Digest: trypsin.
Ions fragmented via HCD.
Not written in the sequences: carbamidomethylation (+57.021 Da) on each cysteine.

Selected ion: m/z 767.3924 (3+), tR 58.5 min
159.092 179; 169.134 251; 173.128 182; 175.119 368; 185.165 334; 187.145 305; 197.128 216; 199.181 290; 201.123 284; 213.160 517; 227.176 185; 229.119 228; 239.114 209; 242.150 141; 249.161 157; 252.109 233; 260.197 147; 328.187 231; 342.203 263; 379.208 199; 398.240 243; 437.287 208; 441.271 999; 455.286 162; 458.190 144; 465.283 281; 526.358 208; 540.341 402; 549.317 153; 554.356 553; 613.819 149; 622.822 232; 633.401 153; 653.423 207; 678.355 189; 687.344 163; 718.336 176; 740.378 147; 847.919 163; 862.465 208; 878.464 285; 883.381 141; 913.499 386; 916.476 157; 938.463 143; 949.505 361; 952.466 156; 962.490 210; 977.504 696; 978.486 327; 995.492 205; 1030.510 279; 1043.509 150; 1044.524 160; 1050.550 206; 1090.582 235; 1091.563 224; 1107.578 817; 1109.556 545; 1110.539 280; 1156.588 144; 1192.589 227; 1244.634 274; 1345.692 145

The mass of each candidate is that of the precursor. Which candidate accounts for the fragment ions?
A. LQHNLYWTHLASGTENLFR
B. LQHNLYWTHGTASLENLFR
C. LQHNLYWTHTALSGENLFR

It's B: LQHNLYWTHGTASLENLFR. Matched b and y ions stand at 10 for A, 13 for B and 10 for C.

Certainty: very strong
Peak assignments: 1107.578 y_10; 175.119 y_1; 949.505 y_8; 878.464 y_7; 1244.634 y_11; 622.822 y_11++; 1050.550 y_9; 379.208 b_3; 678.355 y_5; 159.092 W immonium; 847.919 y_14++; 952.466 y_16-H2O++; 549.317 y_4; 613.819 y_11-H2O++; 1345.692 y_12; 938.463 b_7-NH3; 242.150 b_2